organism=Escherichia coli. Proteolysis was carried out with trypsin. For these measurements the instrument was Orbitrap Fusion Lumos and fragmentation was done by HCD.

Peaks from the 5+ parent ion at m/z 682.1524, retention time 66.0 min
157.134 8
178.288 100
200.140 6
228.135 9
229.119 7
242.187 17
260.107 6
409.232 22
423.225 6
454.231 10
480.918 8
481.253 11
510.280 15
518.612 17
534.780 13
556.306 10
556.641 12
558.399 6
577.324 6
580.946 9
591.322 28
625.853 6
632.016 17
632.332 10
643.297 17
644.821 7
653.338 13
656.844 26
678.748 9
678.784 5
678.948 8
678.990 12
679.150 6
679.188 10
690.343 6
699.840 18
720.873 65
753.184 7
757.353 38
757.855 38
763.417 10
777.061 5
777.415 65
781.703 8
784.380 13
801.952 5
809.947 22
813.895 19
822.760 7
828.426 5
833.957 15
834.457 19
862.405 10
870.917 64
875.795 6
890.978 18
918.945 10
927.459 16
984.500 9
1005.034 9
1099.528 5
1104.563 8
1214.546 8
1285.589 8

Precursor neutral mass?
Neutral mass = 5 × (m/z − 1.00728) = 3405.726 Da.

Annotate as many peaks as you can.
200.140 LN-CO internal
228.135 LN internal
229.119 LD internal
260.107 MQ internal
409.232 y3
480.918 b13³⁺
481.253 b13³⁺+i
510.280 y4
518.612 b14³⁺
534.780 b10²⁺
556.306 b15³⁺
556.641 b15³⁺+i
580.946 y15³⁺
591.322 b11²⁺
632.016 b17³⁺
643.297 y11²⁺
653.338 y5
656.844 b12²⁺
678.748 p-NH3⁵⁺
678.948 p-NH3⁵⁺+i
679.150 p-NH3⁵⁺+2i
699.840 y12²⁺
720.873 b13²⁺
757.353 y13²⁺
757.855 y13²⁺+i
777.415 b14²⁺
784.380 y6
813.895 y14²⁺
833.957 b15²⁺
834.457 b15²⁺+i
862.405 y15-NH3²⁺
870.917 y15²⁺
890.978 b16²⁺
918.945 y16-NH3²⁺
927.459 y16²⁺
984.500 y8
1005.034 b18²⁺
1099.528 y9
1214.546 y10
1285.589 y11

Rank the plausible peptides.
- KSLIAGHMTEIMQLLNLDLADDSLME(me)TPHR, high

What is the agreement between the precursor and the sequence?
The expected m/z is 682.1492, making the error +4.7 ppm.